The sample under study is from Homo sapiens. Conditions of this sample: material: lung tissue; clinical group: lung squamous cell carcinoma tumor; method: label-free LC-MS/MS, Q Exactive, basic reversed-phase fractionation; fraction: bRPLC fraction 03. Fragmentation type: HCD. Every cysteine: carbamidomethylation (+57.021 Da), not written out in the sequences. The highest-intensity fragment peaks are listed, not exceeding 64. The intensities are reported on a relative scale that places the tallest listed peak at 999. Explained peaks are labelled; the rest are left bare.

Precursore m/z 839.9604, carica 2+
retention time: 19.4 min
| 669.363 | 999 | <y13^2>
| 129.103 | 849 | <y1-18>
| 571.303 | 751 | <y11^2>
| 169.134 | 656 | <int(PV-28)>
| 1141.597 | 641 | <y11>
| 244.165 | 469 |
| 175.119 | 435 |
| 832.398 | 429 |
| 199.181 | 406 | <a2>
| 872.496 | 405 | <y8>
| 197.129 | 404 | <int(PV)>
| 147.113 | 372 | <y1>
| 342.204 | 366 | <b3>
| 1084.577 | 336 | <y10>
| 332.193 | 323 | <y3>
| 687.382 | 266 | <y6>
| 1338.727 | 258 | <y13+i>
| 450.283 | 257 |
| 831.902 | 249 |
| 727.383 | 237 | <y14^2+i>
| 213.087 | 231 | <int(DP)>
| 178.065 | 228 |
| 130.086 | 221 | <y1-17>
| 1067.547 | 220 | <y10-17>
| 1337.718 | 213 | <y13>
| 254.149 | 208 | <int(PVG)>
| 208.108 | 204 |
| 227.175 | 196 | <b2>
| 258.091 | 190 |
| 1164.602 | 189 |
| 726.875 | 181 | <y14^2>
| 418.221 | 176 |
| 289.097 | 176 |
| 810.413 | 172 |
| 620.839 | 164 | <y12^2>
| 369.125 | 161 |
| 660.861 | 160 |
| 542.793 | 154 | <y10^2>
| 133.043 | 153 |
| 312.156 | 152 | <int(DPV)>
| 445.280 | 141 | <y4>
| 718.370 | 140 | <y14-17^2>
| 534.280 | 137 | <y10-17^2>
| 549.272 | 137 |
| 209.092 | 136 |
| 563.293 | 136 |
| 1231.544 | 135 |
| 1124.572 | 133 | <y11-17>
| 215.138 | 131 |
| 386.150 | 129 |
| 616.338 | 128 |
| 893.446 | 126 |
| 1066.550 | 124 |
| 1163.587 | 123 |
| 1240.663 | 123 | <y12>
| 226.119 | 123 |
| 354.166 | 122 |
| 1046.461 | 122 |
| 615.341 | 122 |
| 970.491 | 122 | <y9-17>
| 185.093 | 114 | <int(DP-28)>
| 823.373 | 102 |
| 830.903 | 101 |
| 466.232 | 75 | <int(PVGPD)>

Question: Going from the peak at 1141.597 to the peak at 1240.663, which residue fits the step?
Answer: gap=99.066; residue=valine (V); residue mass=99.068

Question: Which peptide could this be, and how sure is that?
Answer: ILDPVGPDGKNQLGQK
Posterior probability: 0.99

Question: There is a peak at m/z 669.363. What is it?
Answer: The peak at m/z 669.363 comes from y13^2, that is, the last 13 residues (PVGPDGKNQLGQK), charge 2+.